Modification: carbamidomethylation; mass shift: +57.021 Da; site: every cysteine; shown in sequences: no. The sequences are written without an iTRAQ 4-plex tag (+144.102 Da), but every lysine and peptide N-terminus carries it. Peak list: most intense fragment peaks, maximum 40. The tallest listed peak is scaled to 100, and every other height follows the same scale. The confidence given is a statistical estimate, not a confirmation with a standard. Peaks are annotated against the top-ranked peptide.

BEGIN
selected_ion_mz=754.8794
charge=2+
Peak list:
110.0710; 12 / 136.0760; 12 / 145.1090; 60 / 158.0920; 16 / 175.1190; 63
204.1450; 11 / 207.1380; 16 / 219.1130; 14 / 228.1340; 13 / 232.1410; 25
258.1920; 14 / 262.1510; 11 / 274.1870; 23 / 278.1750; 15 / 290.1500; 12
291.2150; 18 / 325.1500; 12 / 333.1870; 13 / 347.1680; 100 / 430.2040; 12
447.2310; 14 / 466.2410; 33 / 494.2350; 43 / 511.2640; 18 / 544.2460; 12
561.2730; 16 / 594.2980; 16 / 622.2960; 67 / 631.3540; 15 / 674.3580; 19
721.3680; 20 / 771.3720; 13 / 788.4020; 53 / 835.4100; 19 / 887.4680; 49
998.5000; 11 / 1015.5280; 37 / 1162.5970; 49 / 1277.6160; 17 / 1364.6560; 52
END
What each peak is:
y1+ +R: 175.12
y2+ +S: 262.15
y3+ +A: 333.19
y4+ +N: 447.23
y5+ +N: 561.27
y6+ +L: 674.36
y7+ +N: 788.40
y8+ +V: 887.47
y9+ +Q: 1015.53
y10+ +F: 1162.60
y11+ +D: 1277.62
b1+ +S: 232.14
b2+ +D: 347.17
b3+ +F: 494.24
b4+ +Q: 622.30
b5+ +V: 721.37
b6+ +N: 835.41
y1-NH3+: 158.09
y4-NH3+: 430.20
y5-NH3+: 544.25
y7-NH3+: 771.37
y9-NH3+: 998.50
a1+: 204.15
a3+: 466.24
a4+: 594.30
internal QV: 228.13
tag ion: 145.11
Sequence: SDFQVNLNNASR [very strong, 99%]
Modifications: only the fixed ones
Precursor mass error: -3.9 ppm
Intensity explained: 78%
Bonds covered: 11 of 11
From protein: Catenin delta-1 (Ctnnd1, P30999)
Position in protein: 847-858
Observed mass: 1507.744 Da

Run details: Origin (species): Mus musculus. Cmtm4 knockout mice made by CRISPR-Cas9 show male infertility. Sperm proteins from pooled knockout and wild-type mice were compared by iTRAQ-labelled quantitative proteomics. The sample: material: sperm; itraq mix: Cmtm4 knockout and wild type. Protein digestion was performed with trypsin. These spectra were measured on Q Exactive.